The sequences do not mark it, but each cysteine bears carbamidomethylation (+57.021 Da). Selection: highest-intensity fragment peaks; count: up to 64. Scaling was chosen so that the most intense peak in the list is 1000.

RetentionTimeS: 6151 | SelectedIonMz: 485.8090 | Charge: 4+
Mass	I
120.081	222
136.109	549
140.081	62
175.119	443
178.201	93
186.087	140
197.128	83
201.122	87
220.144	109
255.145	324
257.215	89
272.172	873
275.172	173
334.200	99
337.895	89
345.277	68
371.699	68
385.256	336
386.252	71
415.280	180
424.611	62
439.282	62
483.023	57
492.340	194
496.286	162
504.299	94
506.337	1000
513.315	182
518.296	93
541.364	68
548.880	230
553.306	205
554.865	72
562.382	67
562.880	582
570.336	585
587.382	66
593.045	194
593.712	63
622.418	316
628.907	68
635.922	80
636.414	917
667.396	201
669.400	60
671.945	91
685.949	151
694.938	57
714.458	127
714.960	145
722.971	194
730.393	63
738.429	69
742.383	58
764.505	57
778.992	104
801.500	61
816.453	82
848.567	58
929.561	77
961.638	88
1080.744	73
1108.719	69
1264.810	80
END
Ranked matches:
* [Dimethyl:2H(4)]-MK[Dimethyl:2H(4)]DLDAIK[Dimethyl:2H(4)]LFVGQIPR (90%)
Modifications: a deuterated dimethyl label on the N-terminus, a deuterated dimethyl label on K2 and a deuterated dimethyl label on K8
Elemental formula: C90H142[2H]12N22O22S
Monoisotopic mass: 1939.2082 Da
Error: -0.7 ppm
Intensity explained: 71%
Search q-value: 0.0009
Protein: CUGBP, Elav-like family member 5 (Celf5, A0A5F8MPH2)
Residues: 1-16
Taxon: Mus musculus
Precursor neutral mass: 1939.207 Da
Explained peaks:
- 120.081: F immonium
- 136.109: a1+
- 175.119: y1+
- 186.087: int GQ
- 220.144: b3++
- 255.145: y2-NH3+
- 272.172: y2+
- 334.200: b5++
- 337.895: b8+++
- 385.256: y3+
- 424.611: b10+++
- 439.282: b3+
- 496.286: y4-NH3+
- 504.299: int K[Dimethyl:2H(4)]DLD
- 506.337: b8++
- 513.315: y4+
- 553.306: y5-NH3+
- 562.880: b9++
- 570.336: y5+
- 593.045: y15+++
- 628.907: y11-NH3++
- 636.414: b10++
- 667.396: b5+
- 669.400: y6+
- 685.949: b11++
- 694.938: y12++
- 714.458: b12++
- 714.960: b12++ 13C
- 738.429: b6+
- 929.561: y8+

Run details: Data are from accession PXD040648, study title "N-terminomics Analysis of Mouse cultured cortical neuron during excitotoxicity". The sample under study is from Mus musculus. Recorded for this sample: strain: C57BL/6; material: primary cortical neurons (embryonic, 7 days in vitro); medium: neurobasal medium with B27; extract: N-terminal peptide enrichment (TAILS); fraction: fraction 2. Enzyme: trypsin. The fragmentation method was HCD, and the measurements were made on LTQ Orbitrap.